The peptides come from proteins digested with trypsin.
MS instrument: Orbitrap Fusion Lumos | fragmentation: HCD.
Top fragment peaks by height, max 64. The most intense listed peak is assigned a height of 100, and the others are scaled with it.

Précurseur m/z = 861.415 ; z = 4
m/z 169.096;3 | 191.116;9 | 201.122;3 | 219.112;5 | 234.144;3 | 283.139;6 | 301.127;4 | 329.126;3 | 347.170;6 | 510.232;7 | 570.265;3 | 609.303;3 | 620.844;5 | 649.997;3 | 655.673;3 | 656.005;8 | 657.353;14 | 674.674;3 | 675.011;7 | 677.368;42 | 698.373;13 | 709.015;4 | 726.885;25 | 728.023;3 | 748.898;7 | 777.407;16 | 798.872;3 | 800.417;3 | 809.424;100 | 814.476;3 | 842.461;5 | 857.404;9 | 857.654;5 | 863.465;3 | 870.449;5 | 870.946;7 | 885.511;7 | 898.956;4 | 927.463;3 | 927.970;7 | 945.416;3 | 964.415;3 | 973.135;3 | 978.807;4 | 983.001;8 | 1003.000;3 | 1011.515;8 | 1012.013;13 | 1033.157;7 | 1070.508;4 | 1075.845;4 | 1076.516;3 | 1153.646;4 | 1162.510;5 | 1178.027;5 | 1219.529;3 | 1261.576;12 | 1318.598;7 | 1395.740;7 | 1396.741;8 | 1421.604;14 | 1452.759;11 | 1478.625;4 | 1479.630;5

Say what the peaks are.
[(191.116, "a2"), (219.112, "b2"), (234.144, "y2"), (283.139, "int. PAN"), (329.126, "int. C[Carbamidomethyl]PA"), (347.170, "b3"), (510.232, "b4"), (570.265, "int. PANWT"), (609.303, "b5"), (620.844, "y12^2"), (657.353, "y7"), (674.674, "y19^3"), (675.011, "y19^3 M+1"), (726.885, "y14^2"), (728.023, "y20^3"), (777.407, "y15^2"), (842.461, "y8"), (870.449, "y16^2"), (870.946, "y16^2 M+1"), (927.463, "y17^2"), (927.970, "y17^2 M+1"), (945.416, "b16^2"), (1003.000, "y19-NH3^2"), (1011.515, "y19^2"), (1012.013, "y19^2 M+1"), (1070.508, "b29^3"), (1153.646, "y11"), (1162.510, "b10"), (1261.576, "b11"), (1421.604, "b12"), (1452.759, "y14")]

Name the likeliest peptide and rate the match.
{"AFQYVETHGEVC[Carbamidomethyl]PANWTPDSPTIK[Carbamidomethyl]PSPAASK": "fairly confident, 90%"}

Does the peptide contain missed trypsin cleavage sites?
None were missed.

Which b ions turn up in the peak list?
b2, b3, b4, b5, b10, b11, b12, b16 and b29.

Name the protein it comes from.
Thioredoxin-dependent peroxide reductase, mitochondrial (PRDX3, P30048), residues 218 to 248.